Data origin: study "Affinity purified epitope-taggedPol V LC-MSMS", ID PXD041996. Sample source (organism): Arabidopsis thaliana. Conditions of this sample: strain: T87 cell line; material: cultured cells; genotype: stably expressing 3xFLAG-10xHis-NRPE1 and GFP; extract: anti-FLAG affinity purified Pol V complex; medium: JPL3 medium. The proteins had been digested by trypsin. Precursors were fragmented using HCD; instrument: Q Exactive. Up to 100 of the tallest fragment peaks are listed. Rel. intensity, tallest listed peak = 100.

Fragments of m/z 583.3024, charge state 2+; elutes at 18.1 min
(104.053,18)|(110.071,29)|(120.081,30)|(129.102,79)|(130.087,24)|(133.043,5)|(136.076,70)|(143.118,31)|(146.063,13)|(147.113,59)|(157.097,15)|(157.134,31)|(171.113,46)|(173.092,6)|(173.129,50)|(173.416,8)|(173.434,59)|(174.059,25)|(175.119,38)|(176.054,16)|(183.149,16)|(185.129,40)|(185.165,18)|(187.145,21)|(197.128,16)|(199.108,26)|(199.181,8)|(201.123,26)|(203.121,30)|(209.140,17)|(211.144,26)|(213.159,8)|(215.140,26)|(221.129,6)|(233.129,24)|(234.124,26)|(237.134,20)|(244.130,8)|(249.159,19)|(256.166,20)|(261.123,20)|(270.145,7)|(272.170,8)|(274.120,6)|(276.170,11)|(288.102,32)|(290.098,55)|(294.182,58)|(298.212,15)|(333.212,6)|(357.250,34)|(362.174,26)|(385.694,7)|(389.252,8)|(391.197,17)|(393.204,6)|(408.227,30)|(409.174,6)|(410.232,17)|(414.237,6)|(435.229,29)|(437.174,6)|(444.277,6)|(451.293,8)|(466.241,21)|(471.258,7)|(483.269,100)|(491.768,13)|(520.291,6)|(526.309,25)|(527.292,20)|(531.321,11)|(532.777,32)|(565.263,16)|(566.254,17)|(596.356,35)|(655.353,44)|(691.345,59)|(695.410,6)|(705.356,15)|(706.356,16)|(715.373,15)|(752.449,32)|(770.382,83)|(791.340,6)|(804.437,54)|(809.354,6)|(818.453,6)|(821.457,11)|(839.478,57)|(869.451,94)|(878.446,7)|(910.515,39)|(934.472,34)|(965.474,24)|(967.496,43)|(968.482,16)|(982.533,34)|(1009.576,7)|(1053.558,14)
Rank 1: TPYIC(cam)SSPIK
Reliability: firm
Modifications: carbamidomethylation on C5
Molecular formula: C52H84N12O16S
Monoisotopic mass: 1164.5849 Da
Mass error: +4.6 ppm
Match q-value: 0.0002
Order not fixed by the main ion series: P8-I9
Peak identities: 147.11 -> y1 | 357.25 -> y3 | 444.28 -> y4 | 531.32 -> y5 | 691.35 -> y6 | 804.44 -> y7 | 967.50 -> y8 | 532.78 -> y9 2+ | 199.11 -> b2 | 362.17 -> b3 | 809.35 -> b7 | 129.10 -> y1-H2O | 130.09 -> y1-NH3 | 791.34 -> b7-H2O | 171.11 -> a2 | 133.04 -> imm. C(cam) | 136.08 -> imm. Y
Probably co-isolated: GVVASGVLPPNR, charge 2, m/z 583.34; its peaks: 157.10 -> b2 | 175.12 -> y1 | 256.17 -> b3 | 414.24 -> b5 | 471.26 -> b6 | 483.27 -> y4 | 596.36 -> y5 | 752.45 -> y7 | 839.48 -> y8 | 910.52 -> y9 | 1009.58 -> y10